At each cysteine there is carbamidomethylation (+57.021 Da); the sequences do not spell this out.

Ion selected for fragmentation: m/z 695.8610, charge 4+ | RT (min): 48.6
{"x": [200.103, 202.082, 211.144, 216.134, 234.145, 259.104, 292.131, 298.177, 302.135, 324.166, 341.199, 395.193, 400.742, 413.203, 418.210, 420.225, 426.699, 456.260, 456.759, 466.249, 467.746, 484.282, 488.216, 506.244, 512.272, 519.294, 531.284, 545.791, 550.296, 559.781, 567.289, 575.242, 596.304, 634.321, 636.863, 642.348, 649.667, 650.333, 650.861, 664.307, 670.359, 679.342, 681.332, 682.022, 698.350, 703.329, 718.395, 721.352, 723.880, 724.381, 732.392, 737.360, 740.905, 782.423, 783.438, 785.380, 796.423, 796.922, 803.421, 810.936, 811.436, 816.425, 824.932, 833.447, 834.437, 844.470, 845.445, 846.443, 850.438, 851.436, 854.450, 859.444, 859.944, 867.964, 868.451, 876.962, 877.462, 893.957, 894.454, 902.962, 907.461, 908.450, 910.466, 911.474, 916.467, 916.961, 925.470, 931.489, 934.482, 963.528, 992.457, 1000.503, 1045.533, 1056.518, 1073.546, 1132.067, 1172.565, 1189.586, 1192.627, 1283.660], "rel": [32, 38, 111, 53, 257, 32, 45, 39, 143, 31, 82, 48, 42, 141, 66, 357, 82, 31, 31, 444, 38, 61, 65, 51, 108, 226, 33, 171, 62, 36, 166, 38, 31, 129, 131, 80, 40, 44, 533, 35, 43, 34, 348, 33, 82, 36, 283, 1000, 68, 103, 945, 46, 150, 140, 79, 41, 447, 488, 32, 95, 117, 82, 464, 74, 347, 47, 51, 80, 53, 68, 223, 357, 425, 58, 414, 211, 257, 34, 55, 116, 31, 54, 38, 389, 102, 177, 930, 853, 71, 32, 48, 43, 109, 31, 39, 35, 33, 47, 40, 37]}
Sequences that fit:
- SPRPENPGVRPLYQGSNPISDVWSK: 99%
Formula: C123H190N36O38; Theoretical neutral mass: 2779.4042 Da; Mass error: +3.9 ppm; Intensity explained: 74%; Backbone bonds with an ion: 17 of 24; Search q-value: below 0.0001; Residues whose order the peaks leave open: S1-E5, P7-G8, P11-L12, S24-K25
Fragment annotation: 202.082 = internal SN | 211.144 = internal PL | 216.134 = y2-H2O | 234.145 = y2 | 259.104 = internal GSN | 292.131 = internal YQ | 298.177 = internal PIS | 302.135 = internal SDV | 324.166 = b3-NH3 | 413.203 = internal PISD | 418.210 = b8++ | 420.225 = y3 | 466.249 = y8++ | 467.746 = b9++ | 488.216 = internal SDVW | 512.272 = internal PISDV | 519.294 = y4 | 531.284 = b14+++ | 545.791 = b10++ | 550.296 = b15+++ | 567.289 = b5 | 634.321 = y5 | 642.348 = b12-NH3++ | 649.667 = b18+++ | 650.861 = b12++ | 664.307 = b6-NH3 | 681.332 = b6 | 698.350 = internal PISDVW | 721.352 = y6 | 723.880 = b13-NH3++ | 724.381 = b13-NH3++ iso1 | 732.392 = b13++ | 796.423 = b14++ | 796.922 = b14++ iso1 | 816.425 = y7-H2O | 824.932 = b15++ | 834.437 = y7 | 859.444 = b16-H2O++ | 859.944 = b16-H2O++ iso1 | 868.451 = b16++ | 916.467 = b9-H2O | 916.961 = b17-NH3++ | 925.470 = b17++ | 931.489 = y8 | 934.482 = b9 | 1045.533 = y9 | 1073.546 = b10-NH3 | 1172.565 = y11-NH3 | 1189.586 = y11

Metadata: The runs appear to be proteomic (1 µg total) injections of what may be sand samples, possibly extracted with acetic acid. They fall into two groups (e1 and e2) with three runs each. Peptides were generated by digestion with trypsin. These are HCD spectra.